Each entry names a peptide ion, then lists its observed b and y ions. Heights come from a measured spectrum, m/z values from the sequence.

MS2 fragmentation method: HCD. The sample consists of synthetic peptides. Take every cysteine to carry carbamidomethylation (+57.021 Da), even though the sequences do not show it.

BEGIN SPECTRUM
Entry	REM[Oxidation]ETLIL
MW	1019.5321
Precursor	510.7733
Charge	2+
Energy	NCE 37
132.102[365] = y(1) | 245.186[196] = y(2) | 281.618[35] = b(4)²⁺ | 286.151[60] = b(2)
332.142[123] = b(5)²⁺ | 433.186[117] = b(3) | 562.229[216] = b(4) | 663.277[720] = b(5)
776.361[1000] = b(6) | 889.445[103] = b(7)
END SPECTRUM

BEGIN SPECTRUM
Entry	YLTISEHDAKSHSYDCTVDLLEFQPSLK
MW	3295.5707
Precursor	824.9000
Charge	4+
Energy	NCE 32
147.113[150] = y(1) | 260.197[90] = y(2) | 277.155[233] = b(2) | 347.229[72] = y(3)
378.202[110] = b(3) | 444.282[1000] = y(4) | 481.271[41] = y(8)²⁺ | 572.340[61] = y(5)
719.409[414] = y(6) | 741.660[135] = b(19)³⁺ | 816.886[95] = b(14)²⁺ | 844.420[55] = b(7)
848.451[695] = y(7) | 874.400[119] = b(15)²⁺ | 959.447[77] = b(8) | 961.535[348] = y(8)
1004.939[121] = b(17)²⁺ | 1030.484[77] = b(9) | 1054.473[74] = b(18)²⁺ | 1111.987[528] = b(19)²⁺
1168.529[274] = b(20)²⁺ | 1189.646[192] = y(10)
END SPECTRUM

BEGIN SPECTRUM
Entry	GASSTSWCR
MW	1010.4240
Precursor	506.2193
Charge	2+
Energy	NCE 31
129.066[560] = b(2) | 175.119[665] = y(1) | 216.098[320] = b(3) | 335.150[240] = y(2)
355.158[79] = y(5)²⁺ | 521.229[495] = y(3) | 608.261[1000] = y(4) | 709.309[804] = y(5)
796.341[527] = y(6) | 883.373[624] = y(7)
END SPECTRUM

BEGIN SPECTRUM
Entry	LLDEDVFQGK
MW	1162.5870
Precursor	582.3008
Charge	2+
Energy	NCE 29
147.113[324] = y(1) | 204.134[118] = y(2) | 227.175[378] = b(2) | 332.193[96] = y(3)
342.202[133] = b(3) | 479.261[216] = y(4) | 525.759[81] = y(9)²⁺ | 586.272[49] = b(5)
693.357[233] = y(6) | 822.399[145] = y(7) | 937.426[1000] = y(8) | 1050.510[185] = y(9)
END SPECTRUM

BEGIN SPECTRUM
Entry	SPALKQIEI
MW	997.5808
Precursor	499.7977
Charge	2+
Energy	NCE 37
132.102[749] = y(1) | 185.092[748] = b(2) | 256.129[1000] = b(3) | 261.145[74] = y(2)
313.187[46] = b(6)²⁺ | 369.213[456] = b(4) | 456.282[37] = y(8)²⁺ | 497.308[263] = b(5)
502.287[41] = y(4) | 625.367[740] = b(6) | 630.382[193] = y(5) | 738.451[219] = b(7)
743.466[92] = y(6) | 814.503[107] = y(7) | 867.493[85] = b(8)
END SPECTRUM

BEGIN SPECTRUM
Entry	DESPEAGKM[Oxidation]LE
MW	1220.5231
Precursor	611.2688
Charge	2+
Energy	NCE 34
148.060[330] = y(1) | 245.077[1000] = b(2) | 261.145[148] = y(2) | 332.109[208] = b(3)
407.682[9] = b(8)²⁺ | 408.180[87] = y(3) | 429.162[16] = b(4) | 445.718[808] = y(8)²⁺
481.200[19] = b(9)²⁺ | 489.234[66] = y(9)²⁺ | 536.275[58] = y(4) | 558.204[17] = b(5)
593.296[221] = y(5) | 629.241[28] = b(6) | 664.333[340] = y(6) | 686.263[20] = b(7)
793.376[154] = y(7) | 814.358[36] = b(8) | 890.429[360] = y(8) | 961.393[58] = b(9)
977.461[64] = y(9)
END SPECTRUM

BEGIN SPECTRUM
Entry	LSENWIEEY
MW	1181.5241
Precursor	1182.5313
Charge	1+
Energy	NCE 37
182.081[565] = y(1) | 201.123[937] = b(2) | 311.124[34] = y(2) | 330.166[382] = b(3)
440.166[32] = y(3) | 444.209[929] = b(4) | 630.288[1000] = b(5) | 743.372[81] = b(6)
END SPECTRUM

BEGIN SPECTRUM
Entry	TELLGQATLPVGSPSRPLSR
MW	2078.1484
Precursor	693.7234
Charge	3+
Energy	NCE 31
175.119[54] = y(1) | 231.098[737] = b(2) | 262.151[8] = y(2) | 344.182[504] = b(3)
457.266[56] = b(4) | 472.288[47] = y(4) | 478.767[22] = y(9)²⁺ | 514.287[15] = b(5)
528.301[10] = y(10)²⁺ | 576.828[282] = y(11)²⁺ | 633.370[112] = y(12)²⁺ | 683.894[351] = y(13)²⁺
713.383[23] = b(7) | 719.412[437] = y(14)²⁺ | 783.442[194] = y(15)²⁺ | 804.441[23] = b(16)²⁺
811.952[1000] = y(16)²⁺ | 868.494[372] = y(17)²⁺ | 925.036[122] = y(18)²⁺ | 1152.648[13] = y(11)
END SPECTRUM

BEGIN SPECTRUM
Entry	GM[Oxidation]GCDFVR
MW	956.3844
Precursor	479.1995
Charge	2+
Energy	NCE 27
175.119[123] = y(1) | 205.064[195] = b(2) | 262.086[33] = b(3) | 274.187[71] = y(2)
348.660[8] = y(5)²⁺ | 377.171[8] = y(6)²⁺ | 421.256[134] = y(3) | 422.116[8] = b(4)
450.689[92] = y(7)²⁺ | 536.283[193] = y(4) | 537.143[6] = b(5) | 696.313[100] = y(5)
753.335[1000] = y(6) | 783.280[5] = b(7)
END SPECTRUM

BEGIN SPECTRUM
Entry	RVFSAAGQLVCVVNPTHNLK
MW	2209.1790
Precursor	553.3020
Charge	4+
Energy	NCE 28
147.113[209] = y(1) | 316.679[176] = b(6)²⁺ | 345.190[149] = b(7)²⁺ | 403.245[124] = b(3)
409.219[101] = b(8)²⁺ | 465.761[142] = b(9)²⁺ | 490.277[102] = b(4) | 511.293[159] = y(9)²⁺
511.299[159] = y(4) | 561.314[1000] = b(5) | 591.308[950] = y(10)²⁺ | 632.352[584] = b(6)
640.843[877] = y(11)²⁺ | 689.373[287] = b(7) | 697.385[771] = y(12)²⁺ | 709.399[362] = y(6)
761.414[162] = y(13)²⁺ | 789.925[420] = y(14)²⁺ | 817.432[628] = b(8) | 823.442[354] = y(7)
825.443[165] = y(15)²⁺ | 922.510[224] = y(8) | 930.516[234] = b(9)
END SPECTRUM

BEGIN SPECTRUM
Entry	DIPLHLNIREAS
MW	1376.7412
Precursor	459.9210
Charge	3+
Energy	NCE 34
106.050[1000] = y(1) | 229.118[395] = b(2) | 402.224[46] = b(7)²⁺ | 458.766[487] = b(8)²⁺
526.796[67] = y(9)²⁺ | 575.322[825] = y(10)²⁺ | 576.314[182] = b(5) | 636.857[203] = b(11)²⁺
689.358[73] = y(6)
END SPECTRUM